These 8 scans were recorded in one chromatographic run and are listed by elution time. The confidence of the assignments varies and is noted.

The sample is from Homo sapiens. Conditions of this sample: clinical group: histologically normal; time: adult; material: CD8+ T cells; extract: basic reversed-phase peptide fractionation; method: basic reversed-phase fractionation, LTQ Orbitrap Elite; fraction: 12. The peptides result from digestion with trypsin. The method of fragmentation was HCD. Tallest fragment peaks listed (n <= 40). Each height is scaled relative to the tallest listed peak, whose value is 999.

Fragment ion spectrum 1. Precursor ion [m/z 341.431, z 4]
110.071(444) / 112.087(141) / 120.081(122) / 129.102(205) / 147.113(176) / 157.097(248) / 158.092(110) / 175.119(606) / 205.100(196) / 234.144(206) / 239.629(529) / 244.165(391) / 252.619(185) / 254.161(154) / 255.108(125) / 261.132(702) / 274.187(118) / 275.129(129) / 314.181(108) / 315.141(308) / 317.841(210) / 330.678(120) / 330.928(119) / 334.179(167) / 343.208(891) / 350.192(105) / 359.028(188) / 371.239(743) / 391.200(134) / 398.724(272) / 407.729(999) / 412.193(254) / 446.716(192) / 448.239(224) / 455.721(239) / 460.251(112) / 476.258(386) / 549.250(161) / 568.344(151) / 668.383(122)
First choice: (+43.01)-DRPHEGTRPVR
Estimated probability: 99%
Lower-ranked matches: none in contention
Source protein: Coronin-1A (CORO1A, P31146); Order taken from the database: D1-R2, G6-R8
Annotated peaks:
175.12 y1
274.19 y2
371.24 y3
343.21 y6^2+
407.73 y7^2+
476.26 y8^2+
317.84 y8^3+
350.19 y9^3+
315.14 b2
412.19 b3
549.25 b4
275.13 b4^2+
158.09 y1-17
668.38 y6-17
398.72 y7-18^2+
254.16 int RP
110.07 immonium H
112.09 immonium R-17

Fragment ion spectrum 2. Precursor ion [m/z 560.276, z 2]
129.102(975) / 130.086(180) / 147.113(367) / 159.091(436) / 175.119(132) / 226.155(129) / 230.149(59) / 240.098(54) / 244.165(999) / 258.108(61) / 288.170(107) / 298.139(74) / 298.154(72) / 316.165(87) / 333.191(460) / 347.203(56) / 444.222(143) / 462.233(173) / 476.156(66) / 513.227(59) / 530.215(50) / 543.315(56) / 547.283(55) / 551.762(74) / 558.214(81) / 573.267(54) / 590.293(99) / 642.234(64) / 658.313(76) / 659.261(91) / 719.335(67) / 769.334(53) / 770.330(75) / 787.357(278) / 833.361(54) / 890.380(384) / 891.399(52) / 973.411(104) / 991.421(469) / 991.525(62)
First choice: KTGNEQEWK
Estimated probability: 99%
Lower-ranked matches: none in contention
Source protein: CD48 antigen (CD48, P09326); Order taken from the database: K1-T2, G3-N4
Annotated peaks:
147.11 y1
333.19 y2
462.23 y3
590.29 y4
719.34 y5
230.15 b2
658.31 b6
787.36 b7
129.10 y1-18
130.09 y1-17
316.17 y2-17
444.22 y3-18
573.27 y4-17
513.23 b5-17
770.33 b7-17
551.76 prec-17^2+
159.09 immonium W

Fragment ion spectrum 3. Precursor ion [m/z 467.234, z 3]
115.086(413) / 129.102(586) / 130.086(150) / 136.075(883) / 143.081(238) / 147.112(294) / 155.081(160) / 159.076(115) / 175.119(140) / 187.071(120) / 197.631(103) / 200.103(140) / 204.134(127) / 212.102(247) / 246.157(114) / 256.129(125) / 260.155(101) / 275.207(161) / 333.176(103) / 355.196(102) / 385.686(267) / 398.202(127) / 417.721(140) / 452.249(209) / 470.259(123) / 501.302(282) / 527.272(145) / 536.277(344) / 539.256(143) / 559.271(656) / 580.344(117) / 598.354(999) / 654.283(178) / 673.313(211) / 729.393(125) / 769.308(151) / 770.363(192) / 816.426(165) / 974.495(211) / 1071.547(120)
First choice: AAGEPGTSMPPEKK
Estimated probability: 99%
Lower-ranked matches: none in contention
Source protein: E3 ubiquitin-protein ligase BRE1A (RNF20, Q5VTR2); Order taken from the database: G6-T7, P11-E12
Annotated peaks:
147.11 y1
275.21 y2
501.30 y4
598.35 y5
729.39 y6
816.43 y7
974.50 y9
1071.55 y10
536.28 y10^2+
143.08 b2
200.10 b3
129.10 y1-18
130.09 y1-17
580.34 y5-18
527.27 y10-18^2+
115.09 a2
155.08 int PG
159.08 int GT
187.07 int GE
256.13 int PGT
355.20 int PEK
452.25 int PPEK

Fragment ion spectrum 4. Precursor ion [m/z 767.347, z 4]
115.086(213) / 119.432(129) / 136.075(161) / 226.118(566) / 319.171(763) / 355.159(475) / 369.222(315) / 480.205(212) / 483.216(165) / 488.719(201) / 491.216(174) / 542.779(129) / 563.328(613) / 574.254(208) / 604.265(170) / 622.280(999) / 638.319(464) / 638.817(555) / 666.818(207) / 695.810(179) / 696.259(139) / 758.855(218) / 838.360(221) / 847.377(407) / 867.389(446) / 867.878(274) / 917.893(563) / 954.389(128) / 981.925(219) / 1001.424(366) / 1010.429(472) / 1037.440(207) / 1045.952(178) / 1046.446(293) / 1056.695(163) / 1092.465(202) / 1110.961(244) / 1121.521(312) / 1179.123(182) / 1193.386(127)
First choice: KQDSYPQEAGGATGGNRPASQETGSTGN(+0.98)GSR
Estimated probability: 60%
Lower-ranked matches: none in contention
Annotated peaks:
319.17 y3
491.22 y5
867.39 y18^2+
622.28 b5
488.72 b8^2+
695.81 b14^2+
574.25 y6-18
355.16 b3-17
604.27 b5-18
480.21 b8-17^2+
483.22 int PQEAG
136.08 immonium Y

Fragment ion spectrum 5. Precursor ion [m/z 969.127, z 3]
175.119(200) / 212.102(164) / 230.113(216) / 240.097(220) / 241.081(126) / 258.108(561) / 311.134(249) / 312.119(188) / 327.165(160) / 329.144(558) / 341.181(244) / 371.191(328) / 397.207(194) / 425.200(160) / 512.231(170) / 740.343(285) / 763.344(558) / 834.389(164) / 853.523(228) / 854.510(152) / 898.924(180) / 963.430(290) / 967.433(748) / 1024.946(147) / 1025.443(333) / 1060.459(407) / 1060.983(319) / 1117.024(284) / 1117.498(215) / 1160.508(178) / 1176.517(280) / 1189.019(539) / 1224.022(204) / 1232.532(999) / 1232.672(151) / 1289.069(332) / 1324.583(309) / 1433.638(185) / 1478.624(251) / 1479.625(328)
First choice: QEALSGSLADHEYTARPNAFGMAQANR
Estimated probability: 60%
Lower-ranked matches: none in contention
Annotated peaks:
175.12 y1
898.92 y16^2+
1117.02 y20^2+
258.11 b2
329.14 b3
240.10 b2-18
241.08 b2-17
311.13 b3-18
312.12 b3-17
425.20 b4-17
512.23 b5-17
230.11 a2

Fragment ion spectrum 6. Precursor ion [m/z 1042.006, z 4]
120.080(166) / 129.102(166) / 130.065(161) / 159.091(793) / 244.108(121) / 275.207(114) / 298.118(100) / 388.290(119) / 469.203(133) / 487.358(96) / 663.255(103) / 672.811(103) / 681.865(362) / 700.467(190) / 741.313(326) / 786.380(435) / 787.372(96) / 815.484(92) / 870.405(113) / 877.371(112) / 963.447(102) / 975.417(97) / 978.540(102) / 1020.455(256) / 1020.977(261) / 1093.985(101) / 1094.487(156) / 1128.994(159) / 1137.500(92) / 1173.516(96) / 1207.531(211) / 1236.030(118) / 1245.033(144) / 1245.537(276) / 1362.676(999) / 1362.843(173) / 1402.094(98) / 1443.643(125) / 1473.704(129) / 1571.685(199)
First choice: (-17.03)-QATADRDPAGLQHVQPAGQDFSASGWQPGTEYDNVVLKK
Estimated probability: 60%
Lower-ranked matches: none in contention
Annotated peaks:
275.21 y2
388.29 y3
487.36 y4
700.47 y6
815.48 y7
681.87 y12^2+
741.31 b7
672.81 b13^2+
786.38 b15^2+
129.10 y1-18
469.20 int PAGQD
663.26 int PGTEYD
120.08 immonium F
159.09 immonium W

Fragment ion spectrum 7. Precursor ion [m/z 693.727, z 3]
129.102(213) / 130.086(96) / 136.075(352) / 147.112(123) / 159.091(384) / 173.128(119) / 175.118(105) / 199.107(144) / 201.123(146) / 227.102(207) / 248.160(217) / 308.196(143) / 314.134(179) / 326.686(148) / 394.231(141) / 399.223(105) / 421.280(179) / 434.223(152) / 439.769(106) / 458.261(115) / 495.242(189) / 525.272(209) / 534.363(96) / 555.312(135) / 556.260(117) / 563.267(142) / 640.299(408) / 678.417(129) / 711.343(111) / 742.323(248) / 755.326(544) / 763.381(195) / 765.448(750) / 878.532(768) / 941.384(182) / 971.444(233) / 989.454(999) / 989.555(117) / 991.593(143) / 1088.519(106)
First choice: SLKEPPIIIVPESLEADTK
Estimated probability: 99%
Lower-ranked matches: none in contention
Source protein: Histone-lysine N-methyltransferase SETD2 (SETD2, Q9BYW2); Order taken from the database: S1-L2, K3-E4, I9-V10, P11-E12, S13-L14, A16-D17
Annotated peaks:
147.11 y1
248.16 y2
434.22 y4
563.27 y5
763.38 y7
495.24 y9^2+
201.12 b2
458.26 b4
555.31 b5
326.69 b6^2+
765.45 b7
878.53 b8
439.77 b8^2+
129.10 y1-18
130.09 y1-17
173.13 a2
308.20 int PPI
314.13 int PES
421.28 int PPII
534.36 int PPIII
556.26 int PESLE

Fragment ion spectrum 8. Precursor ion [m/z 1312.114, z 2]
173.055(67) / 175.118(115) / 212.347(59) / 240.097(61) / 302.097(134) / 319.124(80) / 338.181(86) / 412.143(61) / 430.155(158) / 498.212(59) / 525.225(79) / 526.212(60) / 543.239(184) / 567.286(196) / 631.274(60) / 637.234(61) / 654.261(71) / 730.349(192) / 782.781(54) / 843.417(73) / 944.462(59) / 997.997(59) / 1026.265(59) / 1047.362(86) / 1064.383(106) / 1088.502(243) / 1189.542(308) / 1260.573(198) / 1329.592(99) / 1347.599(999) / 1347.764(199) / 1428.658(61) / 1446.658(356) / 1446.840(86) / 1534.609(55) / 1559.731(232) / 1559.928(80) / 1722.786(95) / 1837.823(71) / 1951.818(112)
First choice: DGEQLENN(+0.98)YLVSATGSTLYTQYR
Estimated probability: 45%
Lower-ranked matches: DGEQLEN(+0.98)NYLVSATGSTLYTQYR 35%
Source protein: Embigin (EMB, Q6PCB8)
Annotated peaks under the best match:
175.12 y1
338.18 y2
567.29 y4
730.35 y5
173.06 b2
302.10 b3
430.16 b4
543.24 b5
412.14 b4-18
525.23 b5-18
526.21 b5-17